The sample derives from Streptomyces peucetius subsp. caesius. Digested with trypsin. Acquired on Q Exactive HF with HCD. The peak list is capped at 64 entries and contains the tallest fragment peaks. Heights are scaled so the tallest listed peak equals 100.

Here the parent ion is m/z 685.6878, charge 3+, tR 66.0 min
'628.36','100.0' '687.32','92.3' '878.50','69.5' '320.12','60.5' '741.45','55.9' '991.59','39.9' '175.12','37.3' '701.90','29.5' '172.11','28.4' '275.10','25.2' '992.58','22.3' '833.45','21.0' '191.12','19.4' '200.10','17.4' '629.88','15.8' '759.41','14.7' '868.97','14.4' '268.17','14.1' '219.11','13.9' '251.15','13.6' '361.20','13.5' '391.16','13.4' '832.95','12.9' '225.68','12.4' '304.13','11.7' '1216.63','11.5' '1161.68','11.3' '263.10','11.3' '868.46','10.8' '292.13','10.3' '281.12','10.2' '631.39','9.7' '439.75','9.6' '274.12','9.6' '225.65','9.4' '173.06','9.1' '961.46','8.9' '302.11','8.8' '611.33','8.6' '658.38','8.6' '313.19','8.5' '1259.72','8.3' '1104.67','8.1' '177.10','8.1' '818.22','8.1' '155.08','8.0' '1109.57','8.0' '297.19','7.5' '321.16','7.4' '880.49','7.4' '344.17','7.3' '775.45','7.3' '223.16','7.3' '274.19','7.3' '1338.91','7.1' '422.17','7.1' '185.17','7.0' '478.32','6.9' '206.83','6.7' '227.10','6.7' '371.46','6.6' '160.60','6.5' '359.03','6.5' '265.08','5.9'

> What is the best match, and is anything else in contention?
DGFAFDSGPGLLHLPAVWR 0.99

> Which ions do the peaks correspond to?
155.08 int(GP), 173.06 b2, 175.12 y1, 191.12 int(FA-CO), 219.11 int(FA), 223.16 int(LH-CO), 251.15 int(LH), 263.10 int(FD), 268.17 int(PGL), 292.13 a3, 302.11 b3-H2O, 320.12 b3, 344.17 y2-NH3, 361.20 y2, 391.16 b4, 439.75 y7 2+, 611.33 y5-NH3, 628.36 y5, 629.88 y11 2+, 658.38 y12 2+, 701.90 y13 2+, 741.45 y6, 759.41 y14 2+, 832.95 y15 2+, 833.45 y15 2+ M+1, 868.46 y16 2+, 878.50 y7, 991.59 y8, 1104.67 y9, 1161.68 y10

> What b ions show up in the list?
b2, b3 and b4.